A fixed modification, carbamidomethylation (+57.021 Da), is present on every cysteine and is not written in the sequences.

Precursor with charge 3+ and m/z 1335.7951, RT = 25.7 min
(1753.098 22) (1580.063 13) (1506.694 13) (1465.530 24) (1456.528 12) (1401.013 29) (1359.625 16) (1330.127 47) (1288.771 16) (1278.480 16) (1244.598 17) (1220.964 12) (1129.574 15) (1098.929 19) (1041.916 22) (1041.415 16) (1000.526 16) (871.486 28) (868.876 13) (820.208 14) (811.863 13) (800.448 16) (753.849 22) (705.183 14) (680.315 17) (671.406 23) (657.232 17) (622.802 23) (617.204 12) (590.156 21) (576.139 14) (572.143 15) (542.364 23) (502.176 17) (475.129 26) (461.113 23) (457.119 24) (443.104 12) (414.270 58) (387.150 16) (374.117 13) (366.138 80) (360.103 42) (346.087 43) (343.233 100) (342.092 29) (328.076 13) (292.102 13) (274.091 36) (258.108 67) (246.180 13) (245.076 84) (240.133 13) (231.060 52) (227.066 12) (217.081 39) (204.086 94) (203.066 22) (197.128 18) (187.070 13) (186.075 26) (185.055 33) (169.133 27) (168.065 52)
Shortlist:
#1 AADEDDDDDDEEDDDEDDDDDDFDDEEAEEKAPVK | 99%
Modified residues: none | Share of listed intensity explained: 50% | Bond coverage: 22 of 34 | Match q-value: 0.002 | Observed mass: 4004.363 Da | Termini: one end was not made by the enzyme
Fragment ions:
y3+ 343.233
b3+ 258.108
y4+ 414.270
parent-NH3+++ 1330.127
int. DDD 346.087
int. DED 360.103
int. DED-H2O 342.092
y8+ 871.486
int. DEDD 475.129
int. DDDD 461.113
y5+ 542.364
y6+ 671.406
y11++ 622.802
y18++ isotope 1041.916
y13++ 753.849
y19++ 1098.929
y11+ 1244.598
b5+ 502.176
y12++ 680.315
y7+ 800.448
y12+ 1359.625
b4+ 387.150
y22++ 1278.480
y18++ 1041.415
y9+ 1000.526
y10+ 1129.574
y15++ 868.876
y27++ 1580.063
y2+ 246.180
int. DEE 374.117
y13+ 1506.694
y25-NH3++ 1456.528
b6+ 617.204
y21++ 1220.964

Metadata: Digested with trypsin. The fragmentation method was HCD.